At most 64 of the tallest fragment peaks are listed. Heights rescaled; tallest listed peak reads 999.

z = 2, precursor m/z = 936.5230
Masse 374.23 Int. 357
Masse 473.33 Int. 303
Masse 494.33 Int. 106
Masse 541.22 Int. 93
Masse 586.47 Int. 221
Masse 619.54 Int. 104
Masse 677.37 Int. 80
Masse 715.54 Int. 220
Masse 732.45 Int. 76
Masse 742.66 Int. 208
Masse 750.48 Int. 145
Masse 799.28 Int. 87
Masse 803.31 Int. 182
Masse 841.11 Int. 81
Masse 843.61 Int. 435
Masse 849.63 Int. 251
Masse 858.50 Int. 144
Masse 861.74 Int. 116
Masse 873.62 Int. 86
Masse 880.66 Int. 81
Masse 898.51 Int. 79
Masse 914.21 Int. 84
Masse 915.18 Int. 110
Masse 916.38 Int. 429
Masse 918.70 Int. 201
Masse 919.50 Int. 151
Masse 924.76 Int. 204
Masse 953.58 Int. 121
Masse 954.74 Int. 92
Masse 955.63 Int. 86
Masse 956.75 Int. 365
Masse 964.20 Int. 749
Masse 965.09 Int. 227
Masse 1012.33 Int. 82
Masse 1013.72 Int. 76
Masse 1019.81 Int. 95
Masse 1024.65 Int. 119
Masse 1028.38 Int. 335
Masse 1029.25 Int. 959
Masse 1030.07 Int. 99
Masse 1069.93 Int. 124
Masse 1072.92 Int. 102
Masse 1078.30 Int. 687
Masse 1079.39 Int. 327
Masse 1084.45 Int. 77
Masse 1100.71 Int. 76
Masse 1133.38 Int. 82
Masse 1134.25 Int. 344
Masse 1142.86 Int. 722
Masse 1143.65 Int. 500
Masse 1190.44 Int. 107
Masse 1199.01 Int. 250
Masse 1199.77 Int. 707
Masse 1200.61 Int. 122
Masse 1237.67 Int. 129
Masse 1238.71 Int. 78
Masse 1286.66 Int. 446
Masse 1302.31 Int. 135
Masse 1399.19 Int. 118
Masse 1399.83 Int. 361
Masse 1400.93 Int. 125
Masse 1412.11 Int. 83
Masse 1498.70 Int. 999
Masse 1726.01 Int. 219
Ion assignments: y3 = 374.23 | y4 = 473.33 | y5 = 586.47 | y6 = 715.54 | y7 = 843.61 | y8 = 956.75 | y9 = 1069.93 | y10 = 1199.01 | y15++ = 858.50 | b7 = 803.31 | b8 = 916.38 | b11 = 1286.66 | b12 = 1399.83 | b13 = 1498.70 | b15 = 1726.01 | y13-H2O++ = 742.66 | b5-H2O = 541.22 | b8-H2O = 898.51
ID: [+43.0058]-IITTSDEILQELVNLK
Confidence in the match: probable, 90%
Competing matches: none
Mods: carbamylation on the N-terminus
Monoisotopic mass: 1871.0252 Da
Mass error: +3.4 ppm
Matched intensity: 36%
Bond coverage: 10 of 15
Taxon: Bacillus subtilis
Stretches of unproven order: I2-D6, N14-L15

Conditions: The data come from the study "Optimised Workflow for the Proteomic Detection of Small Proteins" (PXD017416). In terms of species, the sample is from Bacillus subtilis subsp. subtilis str. 168. Sample details: strain: 168 trp+; material: cells; extract: Lys-C digest; method: LTQ Orbitrap Elite, CID. Fragmented by CID. Expect fragment mass errors of up to 0.5 m/z.